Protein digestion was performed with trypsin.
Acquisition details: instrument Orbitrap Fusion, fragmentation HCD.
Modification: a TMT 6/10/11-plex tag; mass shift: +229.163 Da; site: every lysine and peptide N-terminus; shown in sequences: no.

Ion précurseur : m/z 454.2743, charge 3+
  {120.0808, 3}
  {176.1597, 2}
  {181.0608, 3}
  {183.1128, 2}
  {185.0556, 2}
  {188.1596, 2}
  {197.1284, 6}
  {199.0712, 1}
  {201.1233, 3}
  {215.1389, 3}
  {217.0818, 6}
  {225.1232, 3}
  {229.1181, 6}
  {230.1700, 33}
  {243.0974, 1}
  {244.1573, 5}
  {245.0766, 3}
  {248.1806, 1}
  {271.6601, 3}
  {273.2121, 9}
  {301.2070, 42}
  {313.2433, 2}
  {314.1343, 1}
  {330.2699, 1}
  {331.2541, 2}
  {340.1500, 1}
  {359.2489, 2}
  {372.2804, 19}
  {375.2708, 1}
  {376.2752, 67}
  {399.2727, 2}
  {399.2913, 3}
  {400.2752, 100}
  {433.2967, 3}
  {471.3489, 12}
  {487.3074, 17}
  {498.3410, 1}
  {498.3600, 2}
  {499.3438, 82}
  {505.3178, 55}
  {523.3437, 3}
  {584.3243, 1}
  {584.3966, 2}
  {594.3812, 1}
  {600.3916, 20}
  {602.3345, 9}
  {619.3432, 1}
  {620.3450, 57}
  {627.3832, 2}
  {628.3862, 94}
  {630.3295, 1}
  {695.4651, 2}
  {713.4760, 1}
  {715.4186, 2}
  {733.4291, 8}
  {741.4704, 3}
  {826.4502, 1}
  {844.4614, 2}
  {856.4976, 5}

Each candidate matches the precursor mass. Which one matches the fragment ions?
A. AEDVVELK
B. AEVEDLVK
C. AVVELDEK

C, peptide AVVELDEK. Number of matched b and y ions: 2 for A, 2 for B and 10 for C.

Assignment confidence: 99%
Marked peaks: 201.12 is internal-VE-CO; 217.08 is internal-DE-CO; 229.12 is internal-VE; 230.17 is whole tag; 244.16 is y2-H2O²⁺; 245.08 is internal-DE; 273.21 is a1; 301.21 is b1; 359.25 is y1-NH3; 372.28 is a2; 376.28 is y1; 400.28 is b2; 471.35 is a3; 487.31 is y2-H2O; 499.34 is b3; 505.32 is y2; 600.39 is a4; 602.33 is y3-H2O; 620.35 is y3; 628.39 is b4; 713.48 is a5; 715.42 is y4-H2O; 733.43 is y4; 741.47 is b5; 844.46 is y5-H2O; 856.50 is b6